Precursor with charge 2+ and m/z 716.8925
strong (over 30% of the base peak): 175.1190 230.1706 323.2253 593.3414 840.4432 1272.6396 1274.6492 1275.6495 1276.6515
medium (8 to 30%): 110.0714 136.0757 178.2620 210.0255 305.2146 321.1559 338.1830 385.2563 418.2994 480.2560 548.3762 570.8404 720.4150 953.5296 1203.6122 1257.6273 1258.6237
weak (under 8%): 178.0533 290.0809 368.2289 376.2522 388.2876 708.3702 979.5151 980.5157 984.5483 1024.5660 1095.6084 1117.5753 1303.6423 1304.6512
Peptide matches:
* YEK(tmtpro)DIAAYR | very strong
Molecular formula: C59[13C]7H102N14[15N]2O19
Matched intensity: 31%
Bonds covered: 7 of 8
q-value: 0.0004
Measured neutral mass: 1431.770 Da
Residues the ladder does not order: Y1-E2
Marked peaks:
imm. Y	136.0757
y1	175.1190
whole tag	305.2146
y2-NH3	321.1559
y2	338.1830
y4	480.2560
y7(2+)	570.8404
y5	593.3414
y6	708.3702
b4	840.4432
b5	953.5296
b6	1024.5660
b7	1095.6084

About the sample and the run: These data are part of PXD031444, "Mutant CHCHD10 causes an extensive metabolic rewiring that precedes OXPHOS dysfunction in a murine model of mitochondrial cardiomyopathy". Organism(s): Mus musculus. Sample conditions: material: heart. The peptides result from digestion with trypsin. Instrument = Orbitrap Fusion Lumos; fragmentation = HCD.